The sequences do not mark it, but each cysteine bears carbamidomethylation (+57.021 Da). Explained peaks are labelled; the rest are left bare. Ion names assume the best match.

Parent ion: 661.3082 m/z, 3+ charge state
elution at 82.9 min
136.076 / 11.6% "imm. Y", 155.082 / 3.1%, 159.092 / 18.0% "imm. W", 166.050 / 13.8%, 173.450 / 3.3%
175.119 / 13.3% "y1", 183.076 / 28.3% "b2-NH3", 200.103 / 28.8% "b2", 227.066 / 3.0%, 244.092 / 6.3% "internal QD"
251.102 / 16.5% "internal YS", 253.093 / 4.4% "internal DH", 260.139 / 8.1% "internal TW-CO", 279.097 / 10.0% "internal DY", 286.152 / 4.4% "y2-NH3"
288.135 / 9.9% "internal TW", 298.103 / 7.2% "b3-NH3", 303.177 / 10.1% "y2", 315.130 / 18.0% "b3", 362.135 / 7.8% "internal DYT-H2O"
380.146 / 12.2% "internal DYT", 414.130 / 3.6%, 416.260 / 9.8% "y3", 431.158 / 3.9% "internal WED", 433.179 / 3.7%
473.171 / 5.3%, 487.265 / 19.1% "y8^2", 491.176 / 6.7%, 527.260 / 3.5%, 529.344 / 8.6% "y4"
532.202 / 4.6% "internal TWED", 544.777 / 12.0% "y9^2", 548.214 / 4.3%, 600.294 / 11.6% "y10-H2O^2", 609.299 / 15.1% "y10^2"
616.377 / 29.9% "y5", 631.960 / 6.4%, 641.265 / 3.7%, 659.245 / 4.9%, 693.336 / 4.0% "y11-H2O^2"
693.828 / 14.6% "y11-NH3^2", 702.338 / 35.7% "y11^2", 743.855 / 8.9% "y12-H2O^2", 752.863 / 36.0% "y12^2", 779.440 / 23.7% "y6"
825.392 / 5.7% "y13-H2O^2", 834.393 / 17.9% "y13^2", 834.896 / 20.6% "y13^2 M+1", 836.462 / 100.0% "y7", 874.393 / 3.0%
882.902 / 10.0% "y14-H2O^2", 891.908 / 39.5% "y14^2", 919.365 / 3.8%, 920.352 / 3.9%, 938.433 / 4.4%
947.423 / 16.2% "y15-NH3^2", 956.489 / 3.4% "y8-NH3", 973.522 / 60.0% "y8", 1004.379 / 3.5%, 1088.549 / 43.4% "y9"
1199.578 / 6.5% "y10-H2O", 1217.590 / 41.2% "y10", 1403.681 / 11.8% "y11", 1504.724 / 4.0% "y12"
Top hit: AQDYTWEDHGYSLIQR (confidence 99%)
Theoretical neutral mass: 1980.8966 Da; Precursor mass error: +3.1 ppm; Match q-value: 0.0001; Source protein: Sestrin-2 (SESN2, P58004); Protein positions: 339-354; Species: Homo sapiens; Residues whose order the peaks leave open: A1-Q2

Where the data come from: Biological source: Homo sapiens. HepG2 lysates (CHAPS buffer) Flag-bead pull-down, on-bead reduction, alkylation, trypsin digestion, C18 desalting; nano-LC on 50 cm PepMap C18, 180 min gradient; Orbitrap Fusion, data-dependent CID MS/MS, top speed. Sample conditions: strain: HepG2; material: cell lysate; extract: anti-Flag pull-down; time: 24 h after adenovirus. Digestion enzyme: trypsin. The fragmentation method was HCD, and the measurements were made on Orbitrap Fusion.